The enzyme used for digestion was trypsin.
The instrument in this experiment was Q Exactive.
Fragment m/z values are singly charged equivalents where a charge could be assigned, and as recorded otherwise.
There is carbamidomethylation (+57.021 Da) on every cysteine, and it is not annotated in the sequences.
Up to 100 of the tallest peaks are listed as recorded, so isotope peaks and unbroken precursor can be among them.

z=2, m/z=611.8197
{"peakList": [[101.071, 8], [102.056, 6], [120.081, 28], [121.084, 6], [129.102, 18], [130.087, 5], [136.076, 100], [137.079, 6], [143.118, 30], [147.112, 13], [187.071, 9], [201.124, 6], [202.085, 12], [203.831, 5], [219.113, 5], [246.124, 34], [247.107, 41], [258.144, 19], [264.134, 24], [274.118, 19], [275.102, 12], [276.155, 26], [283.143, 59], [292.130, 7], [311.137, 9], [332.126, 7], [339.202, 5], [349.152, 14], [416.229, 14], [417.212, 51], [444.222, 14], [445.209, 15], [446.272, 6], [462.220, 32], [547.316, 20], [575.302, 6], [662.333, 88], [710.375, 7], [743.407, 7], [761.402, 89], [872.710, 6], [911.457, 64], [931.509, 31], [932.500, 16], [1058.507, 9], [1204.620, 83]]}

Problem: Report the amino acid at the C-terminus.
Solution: Lysine [K].

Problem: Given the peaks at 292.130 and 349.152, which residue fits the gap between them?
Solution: The distance between the peaks is 57.022, which fits the residue mass of glycine (G), 57.021.

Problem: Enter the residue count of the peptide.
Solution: The peptide has 11 residues.

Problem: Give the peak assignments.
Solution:
immonium Y: 136.076
y7: 761.402
y6: 662.333
y4: 462.220
y9: 931.509
y2: 276.155
a2: 264.134
b2-18: 274.118
y2-18: 258.144
y1-18: 129.102
b4-17: 445.209
b3: 349.152
b4-18: 444.222
y1: 147.112
b2-17: 275.102
b10-18: 1058.507
int. GE: 187.071
a1: 101.071
b7-18: 743.407
b2: 292.130
b3-17: 332.126
y5: 575.302
immonium E: 102.056
int. SI: 201.124
immonium Y+i: 137.079
y1-17: 130.087

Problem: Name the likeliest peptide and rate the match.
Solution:
1. QYGIVSIGEEK - 0.99

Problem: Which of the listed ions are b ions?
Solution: b2 and b3.

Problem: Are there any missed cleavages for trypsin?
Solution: No missed cleavages.

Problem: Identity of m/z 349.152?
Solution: mz=349.152; ion=b3; description=the first 3 residues (QYG), charge 1+